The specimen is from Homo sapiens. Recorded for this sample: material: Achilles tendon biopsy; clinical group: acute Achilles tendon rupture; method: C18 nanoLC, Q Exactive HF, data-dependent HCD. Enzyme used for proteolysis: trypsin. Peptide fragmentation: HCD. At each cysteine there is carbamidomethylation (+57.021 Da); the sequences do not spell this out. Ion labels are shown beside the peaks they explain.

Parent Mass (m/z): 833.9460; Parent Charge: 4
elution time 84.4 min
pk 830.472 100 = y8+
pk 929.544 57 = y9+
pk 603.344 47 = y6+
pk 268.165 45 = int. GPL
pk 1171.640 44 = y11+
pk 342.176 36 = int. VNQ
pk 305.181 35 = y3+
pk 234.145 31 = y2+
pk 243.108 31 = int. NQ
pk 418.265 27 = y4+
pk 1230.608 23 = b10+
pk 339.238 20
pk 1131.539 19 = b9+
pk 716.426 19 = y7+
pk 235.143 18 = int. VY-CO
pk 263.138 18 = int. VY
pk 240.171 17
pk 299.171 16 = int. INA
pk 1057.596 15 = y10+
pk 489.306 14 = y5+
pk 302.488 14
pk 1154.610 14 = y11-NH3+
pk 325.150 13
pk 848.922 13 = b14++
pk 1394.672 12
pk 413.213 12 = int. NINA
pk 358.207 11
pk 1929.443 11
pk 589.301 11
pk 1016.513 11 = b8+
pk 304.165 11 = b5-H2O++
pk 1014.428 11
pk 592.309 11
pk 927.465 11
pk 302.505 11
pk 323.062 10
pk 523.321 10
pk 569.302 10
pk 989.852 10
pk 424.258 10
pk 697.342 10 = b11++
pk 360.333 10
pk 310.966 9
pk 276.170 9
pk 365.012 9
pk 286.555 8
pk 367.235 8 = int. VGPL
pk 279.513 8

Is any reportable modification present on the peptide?
No.

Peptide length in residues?
Residue count: 30.

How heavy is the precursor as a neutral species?
First m/z − 1.00728, then × 4: 3331.755 Da.

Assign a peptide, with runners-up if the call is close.
KNPREDYLDVYVFGVGPLVNQVNINALASK 99%

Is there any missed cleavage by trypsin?
Yes: after K1 and R4 (2 in all).

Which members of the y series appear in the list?
y2, y3, y4, y5, y6, y7, y8, y9, y10 and y11.